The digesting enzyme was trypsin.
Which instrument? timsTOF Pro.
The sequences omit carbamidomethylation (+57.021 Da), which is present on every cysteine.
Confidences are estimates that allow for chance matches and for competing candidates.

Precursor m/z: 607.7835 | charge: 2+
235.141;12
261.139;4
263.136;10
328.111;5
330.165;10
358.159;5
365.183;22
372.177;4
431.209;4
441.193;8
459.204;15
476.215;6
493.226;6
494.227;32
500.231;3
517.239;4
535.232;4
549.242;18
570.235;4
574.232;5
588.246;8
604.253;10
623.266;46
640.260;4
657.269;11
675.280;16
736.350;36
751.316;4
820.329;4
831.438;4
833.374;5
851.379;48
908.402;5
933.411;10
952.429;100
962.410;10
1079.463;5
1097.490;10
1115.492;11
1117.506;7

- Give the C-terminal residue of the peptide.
  That is lysine (K).

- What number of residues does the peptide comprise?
  The peptide has 10 residues.

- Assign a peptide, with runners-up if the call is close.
  VYTDIEESMK [0.99]

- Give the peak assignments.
  y3 +SMK at 365.183; y4 +E at 494.227; y5 +E at 623.266; y6 +I at 736.350; y7 +D at 851.379; y8 +T at 952.429; y9 +Y at 1115.492; b2 +VY at 263.136; y4-H2O at 476.215; y7-H2O at 833.374; y9-H2O at 1097.490; y9-H2O 2+ at 549.242; a2 at 235.141; internal TDI at 330.165; internal DIE at 358.159; internal IEE at 372.177; internal TDIE at 459.204; internal YTDI at 493.226

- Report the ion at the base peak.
  The peak at m/z 952.429 is the ion y8, which here means the last 8 residues (TDIEESMK), charge 1+.